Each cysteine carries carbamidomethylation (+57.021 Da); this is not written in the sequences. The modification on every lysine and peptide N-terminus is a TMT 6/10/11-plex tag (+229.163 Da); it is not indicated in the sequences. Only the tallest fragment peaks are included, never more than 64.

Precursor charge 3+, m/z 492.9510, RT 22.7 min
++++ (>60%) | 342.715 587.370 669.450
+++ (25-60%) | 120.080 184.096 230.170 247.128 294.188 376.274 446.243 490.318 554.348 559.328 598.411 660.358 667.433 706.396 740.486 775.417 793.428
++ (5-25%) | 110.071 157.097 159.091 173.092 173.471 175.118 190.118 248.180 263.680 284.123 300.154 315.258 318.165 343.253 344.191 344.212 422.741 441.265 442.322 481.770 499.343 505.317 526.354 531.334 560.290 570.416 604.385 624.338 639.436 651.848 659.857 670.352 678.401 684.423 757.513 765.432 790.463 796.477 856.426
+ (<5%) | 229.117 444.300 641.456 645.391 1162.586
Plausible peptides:
1) TDLFSPPNK	0.99
Molecular formula: C62[13C]8H111N13[15N]2O19
Calculated mass: 1475.8390 Da
Error: -5.3 ppm
Matched intensity: 46%
Backbone bonds with an ion: 7 of 8
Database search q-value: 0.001
Protein match: Nucleoporin NUP145 (NUP145, G0SAK3)
Protein positions: 741-749
Observed mass: 1475.831 Da
Stretches of unproven order: T1-D2
Marked peaks:
587.37	y3
342.72	y4^2+
559.33	b3
446.24	b2
706.40	b4
230.17	tag ion
376.27	y1
294.19	y3^2+
120.08	F immonium
793.43	b5
490.32	y2
775.42	b5-H2O
684.42	y4
678.40	a4
765.43	a5
531.33	a3
229.12	int(DL)

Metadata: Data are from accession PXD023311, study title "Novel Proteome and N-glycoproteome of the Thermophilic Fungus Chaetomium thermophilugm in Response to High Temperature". This one is from Thermochaetoides thermophila. Sample conditions: strain: CGMCC 3.17990; material: mycelium; medium: CCM medium; time: 3 days growth; temperature: 30, 50 and 55 °C mixed in one TMT set; fraction: 13. Protein cleavage by trypsin. The instrument was Q Exactive Plus, and the fragmentation method was HCD.